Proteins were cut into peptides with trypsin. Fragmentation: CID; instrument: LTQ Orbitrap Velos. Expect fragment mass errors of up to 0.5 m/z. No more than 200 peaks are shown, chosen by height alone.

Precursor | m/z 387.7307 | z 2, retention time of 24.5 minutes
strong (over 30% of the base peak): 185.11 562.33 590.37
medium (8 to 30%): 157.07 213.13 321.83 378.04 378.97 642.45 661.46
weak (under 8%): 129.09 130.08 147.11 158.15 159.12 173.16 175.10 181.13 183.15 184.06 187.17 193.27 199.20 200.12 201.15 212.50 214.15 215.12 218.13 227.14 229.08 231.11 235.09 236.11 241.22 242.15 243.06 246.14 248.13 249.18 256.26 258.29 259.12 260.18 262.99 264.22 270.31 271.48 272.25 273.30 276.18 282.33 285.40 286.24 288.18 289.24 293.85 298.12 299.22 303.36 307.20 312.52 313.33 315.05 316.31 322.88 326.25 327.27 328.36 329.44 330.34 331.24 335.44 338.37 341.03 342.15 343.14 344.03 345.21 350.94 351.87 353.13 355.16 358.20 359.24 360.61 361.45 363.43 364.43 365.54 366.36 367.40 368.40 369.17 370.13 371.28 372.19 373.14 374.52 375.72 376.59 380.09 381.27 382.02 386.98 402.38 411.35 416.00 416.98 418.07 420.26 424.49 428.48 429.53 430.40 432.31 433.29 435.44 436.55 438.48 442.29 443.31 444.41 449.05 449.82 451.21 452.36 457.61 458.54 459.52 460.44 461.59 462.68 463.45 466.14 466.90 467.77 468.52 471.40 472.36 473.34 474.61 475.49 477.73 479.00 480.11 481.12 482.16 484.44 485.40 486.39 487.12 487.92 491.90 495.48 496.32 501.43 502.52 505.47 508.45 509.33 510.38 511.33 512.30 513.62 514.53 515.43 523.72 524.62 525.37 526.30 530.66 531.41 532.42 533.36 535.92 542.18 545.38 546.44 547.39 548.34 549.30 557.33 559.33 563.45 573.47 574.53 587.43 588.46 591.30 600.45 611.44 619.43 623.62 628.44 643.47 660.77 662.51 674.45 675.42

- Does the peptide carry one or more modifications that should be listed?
  No, none.

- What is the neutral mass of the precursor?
  The m/z less the proton mass (1.00728), all multiplied by 2, is 773.447 Da.

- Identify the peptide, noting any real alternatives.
  LAGIMAAK (95%)

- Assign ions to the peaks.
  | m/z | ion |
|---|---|
| 218.13 | y2 |
| 420.26 | y4 |
| 590.37 | y6 |
| 661.46 | y7 |
| 185.11 | b2 |
| 628.44 | b7 |
| 157.07 | a2 |
| 327.27 | a4 |
| 378.97 | p-H2O 2+ |
| 591.30 | y6 isotope |
| 662.51 | y7 isotope |

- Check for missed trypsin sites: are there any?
  No, none.

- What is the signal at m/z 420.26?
  Ion y4 is the peak at m/z 420.26: the last 4 residues (MAAK), charge 1+.

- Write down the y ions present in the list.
  y2, y4, y6 and y7.